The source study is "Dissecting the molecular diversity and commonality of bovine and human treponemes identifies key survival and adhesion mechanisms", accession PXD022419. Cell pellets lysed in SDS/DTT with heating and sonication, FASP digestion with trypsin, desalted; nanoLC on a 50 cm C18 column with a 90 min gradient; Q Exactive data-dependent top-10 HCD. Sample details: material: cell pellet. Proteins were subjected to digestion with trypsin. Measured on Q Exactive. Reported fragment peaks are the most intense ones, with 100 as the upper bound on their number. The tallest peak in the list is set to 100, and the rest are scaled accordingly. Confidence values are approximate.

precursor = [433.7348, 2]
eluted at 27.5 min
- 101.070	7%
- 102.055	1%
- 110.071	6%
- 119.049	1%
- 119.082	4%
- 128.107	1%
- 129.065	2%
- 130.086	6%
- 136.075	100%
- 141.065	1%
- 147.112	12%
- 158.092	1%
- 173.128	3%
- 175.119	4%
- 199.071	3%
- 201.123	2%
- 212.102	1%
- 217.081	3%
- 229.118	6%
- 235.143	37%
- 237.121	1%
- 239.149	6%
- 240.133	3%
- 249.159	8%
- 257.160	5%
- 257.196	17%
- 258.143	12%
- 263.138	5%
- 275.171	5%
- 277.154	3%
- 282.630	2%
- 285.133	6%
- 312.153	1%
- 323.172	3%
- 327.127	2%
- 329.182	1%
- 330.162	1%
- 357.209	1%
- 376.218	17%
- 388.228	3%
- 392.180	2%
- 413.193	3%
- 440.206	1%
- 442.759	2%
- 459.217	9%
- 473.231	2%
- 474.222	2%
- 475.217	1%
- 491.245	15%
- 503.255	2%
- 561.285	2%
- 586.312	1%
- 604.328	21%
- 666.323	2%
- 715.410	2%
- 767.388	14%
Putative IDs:
- VYIDTQK [0.99]
Modified residues: none; Formula: C39H63N9O13; Mass error: +0.6 ppm; Backbone bonds with an ion: 6 of 6; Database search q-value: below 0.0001; Measured neutral mass: 865.455 Da; Order not fixed by the main ion series: none
Explained peaks:
* 147.11 = y1+
* 275.17 = y2+
* 604.33 = y5+
* 767.39 = y6+
* 263.14 = b2+
* 376.22 = b3+
* 491.25 = b4+
* 130.09 = y1-NH3+
* 257.16 = y2-H2O+
* 258.14 = y2-NH3+
* 474.22 = y4-NH3+
* 237.12 = y4-H2O++
* 586.31 = y5-H2O+
* 473.23 = b4-H2O+
* 235.14 = a2+
* 199.07 = int. DT-H2O
* 201.12 = int. ID-CO
* 217.08 = int. DT
* 229.12 = int. ID
* 249.16 = int. YI-CO
* 277.15 = int. YI
* 312.15 = int. IDT-H2O
* 330.16 = int. IDT
* 392.18 = int. YID
* 101.07 = immonium Q
* 136.08 = immonium Y